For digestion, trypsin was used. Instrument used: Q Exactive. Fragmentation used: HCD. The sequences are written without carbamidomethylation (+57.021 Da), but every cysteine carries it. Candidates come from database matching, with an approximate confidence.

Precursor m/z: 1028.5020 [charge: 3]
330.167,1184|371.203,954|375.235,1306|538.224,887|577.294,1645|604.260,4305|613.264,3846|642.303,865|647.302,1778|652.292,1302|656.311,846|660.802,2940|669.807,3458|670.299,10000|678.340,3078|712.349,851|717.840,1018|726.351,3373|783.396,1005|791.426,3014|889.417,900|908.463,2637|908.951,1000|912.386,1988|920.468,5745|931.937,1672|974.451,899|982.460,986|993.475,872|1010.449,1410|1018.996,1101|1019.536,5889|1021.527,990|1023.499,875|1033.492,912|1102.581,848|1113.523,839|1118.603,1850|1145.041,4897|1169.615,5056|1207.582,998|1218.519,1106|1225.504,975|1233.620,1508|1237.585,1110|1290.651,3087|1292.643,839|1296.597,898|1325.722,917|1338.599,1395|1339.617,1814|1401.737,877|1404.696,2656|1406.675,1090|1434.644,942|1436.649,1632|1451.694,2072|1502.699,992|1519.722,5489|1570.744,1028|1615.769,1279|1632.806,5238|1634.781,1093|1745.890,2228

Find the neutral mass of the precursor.
First m/z − 1.00728, then × 3: 3082.484 Da.

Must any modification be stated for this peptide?
Yes (oxidation on M5).

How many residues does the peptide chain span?
29 residues long.

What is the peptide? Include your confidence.
TGHAM[Oxidation]GVPENNTLIIDNGDVVELTSDSIR
Confidence: secure

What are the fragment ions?
670.299 b7, 1019.536 y9, 920.468 y8, 1519.722 y14, 1632.806 y15, 604.260 b12-18^2, 613.264 b12^2, 669.807 b13^2, 726.351 b14^2, 1290.651 y12, 678.340 y6, 791.426 y7, 660.802 b13-18^2, 1404.696 y13, 1745.890 y16, 1451.694 b14, 1118.603 y10, 577.294 y5, 1233.620 y11, 1338.599 b13, 375.235 y3, 652.292 b7-18, 1615.769 y15-17, 717.840 b14-17^2, 1502.699 y14-17, 974.451 b19-18^2, 642.303 a7